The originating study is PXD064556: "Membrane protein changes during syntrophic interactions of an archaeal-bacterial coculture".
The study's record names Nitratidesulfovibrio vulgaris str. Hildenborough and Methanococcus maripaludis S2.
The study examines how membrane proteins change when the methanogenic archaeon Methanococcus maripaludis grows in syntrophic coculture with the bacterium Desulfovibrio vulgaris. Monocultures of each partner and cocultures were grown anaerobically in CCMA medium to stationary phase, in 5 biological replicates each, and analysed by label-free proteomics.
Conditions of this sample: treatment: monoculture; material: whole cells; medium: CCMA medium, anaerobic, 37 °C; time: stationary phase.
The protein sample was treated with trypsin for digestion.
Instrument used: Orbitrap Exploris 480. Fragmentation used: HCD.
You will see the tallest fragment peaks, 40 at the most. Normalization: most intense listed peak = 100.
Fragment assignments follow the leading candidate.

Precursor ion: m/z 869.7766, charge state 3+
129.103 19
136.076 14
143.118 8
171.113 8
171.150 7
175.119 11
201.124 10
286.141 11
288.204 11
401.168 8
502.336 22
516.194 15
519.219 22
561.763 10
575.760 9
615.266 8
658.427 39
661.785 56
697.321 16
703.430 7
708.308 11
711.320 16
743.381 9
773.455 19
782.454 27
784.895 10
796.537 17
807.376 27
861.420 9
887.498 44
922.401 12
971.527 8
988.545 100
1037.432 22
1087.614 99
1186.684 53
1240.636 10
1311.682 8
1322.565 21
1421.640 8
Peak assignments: y1 +R at 175.119 | y2 +L at 288.204 | y4 +TI at 502.336 | y6 +GV at 658.427 | y7 +D at 773.455 | y8 +N at 887.498 | y9 +T at 988.545 | y10 +V at 1087.614 | y11 +V at 1186.684 | b6 at 708.308 | b7 +V at 807.376 | b8 +D at 922.401 | b9 +D at 1037.432 | b9²⁺ at 519.219 | b10²⁺ +L at 575.760 | b12 +GD at 1322.565 | b12²⁺ at 661.785 | b13 +V at 1421.640 | b13²⁺ at 711.320 | y9-NH3 at 971.527 | b7-CH4SO at 743.381 | internal LG-CO at 143.118 | internal LG at 171.113 | internal VT at 201.124 | internal DLG at 286.141 | internal DDLG at 401.168
Call: GM(ox)DKM(ox)LVDDLGDVVVTNDGVTILR, 99%
Modified residues: oxidation on M2 and oxidation on M5 | Molecular formula: C109H187N29O40S2 | Precursor error: +5.7 ppm | Explained intensity: 79% | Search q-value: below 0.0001 | Precursor neutral mass: 2606.308 Da